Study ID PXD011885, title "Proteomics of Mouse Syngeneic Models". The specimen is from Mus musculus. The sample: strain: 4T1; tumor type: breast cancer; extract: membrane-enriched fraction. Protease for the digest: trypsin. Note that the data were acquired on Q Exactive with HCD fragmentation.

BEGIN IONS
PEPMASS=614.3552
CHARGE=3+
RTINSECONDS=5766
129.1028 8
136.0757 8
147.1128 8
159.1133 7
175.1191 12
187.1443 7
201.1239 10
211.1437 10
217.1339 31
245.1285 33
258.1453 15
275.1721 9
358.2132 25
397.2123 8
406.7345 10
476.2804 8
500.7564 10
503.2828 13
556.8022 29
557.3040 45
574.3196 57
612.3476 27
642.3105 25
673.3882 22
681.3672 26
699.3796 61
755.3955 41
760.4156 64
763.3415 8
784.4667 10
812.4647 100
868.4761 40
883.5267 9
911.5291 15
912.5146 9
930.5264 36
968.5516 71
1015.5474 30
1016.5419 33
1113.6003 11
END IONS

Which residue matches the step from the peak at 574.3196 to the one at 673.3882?
Gap 99.0686: valine (V), residue mass 99.0684.

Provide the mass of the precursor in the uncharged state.
The value is 1840.044 Da, the product of (m/z − 1.00728) and 3.

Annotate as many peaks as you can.
b7 at 812.4647, b9 at 968.5516, y7 at 760.4156, b6 at 699.3796, y5 at 574.3196, y9 at 930.5264, b5 at 612.3476, b6-H2O at 681.3672, y6 at 673.3882, b8 at 911.5291, y2-NH3 at 258.1453, y4 at 503.2828, a7 at 784.4667, b7^2 at 406.7345, int. SL at 201.1239, y2 at 275.1721, y9-H2O at 912.5146, y1 at 147.1128, y1-H2O at 129.1028

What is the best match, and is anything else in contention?
RLQVDSLVGLSVAEVQK (confident)